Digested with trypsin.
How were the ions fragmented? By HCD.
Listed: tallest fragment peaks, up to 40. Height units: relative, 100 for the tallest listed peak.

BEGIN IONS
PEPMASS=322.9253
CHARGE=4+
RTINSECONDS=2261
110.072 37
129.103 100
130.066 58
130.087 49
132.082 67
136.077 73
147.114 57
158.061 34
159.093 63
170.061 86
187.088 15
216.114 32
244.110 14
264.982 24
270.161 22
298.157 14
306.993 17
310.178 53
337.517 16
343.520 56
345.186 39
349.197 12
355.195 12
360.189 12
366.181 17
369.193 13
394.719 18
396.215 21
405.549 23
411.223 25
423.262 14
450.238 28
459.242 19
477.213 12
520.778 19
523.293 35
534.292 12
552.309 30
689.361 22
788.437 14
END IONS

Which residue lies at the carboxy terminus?
Lysine, written K.

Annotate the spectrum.
m/z 129.103: y1-H2O
m/z 136.077: Imm-Y
m/z 159.093: Imm-W
m/z 147.114: y1
m/z 310.178: y2
m/z 130.087: y1-NH3
m/z 345.186: y5++
m/z 110.072: Imm-H
m/z 523.293: y8++
m/z 216.114: a2
m/z 552.309: y4
m/z 450.238: y7-H2O++
m/z 411.223: y9+++
m/z 689.361: y5
m/z 459.242: y7++
m/z 394.719: y6++
m/z 366.181: int EVH
m/z 423.262: y3
m/z 244.110: b2
m/z 788.437: y6
m/z 369.193: b6++
m/z 349.197: y8+++
m/z 534.292: y4-H2O
m/z 360.189: b6-H2O++

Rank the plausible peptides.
{"GWKEVHELYK": 0.99}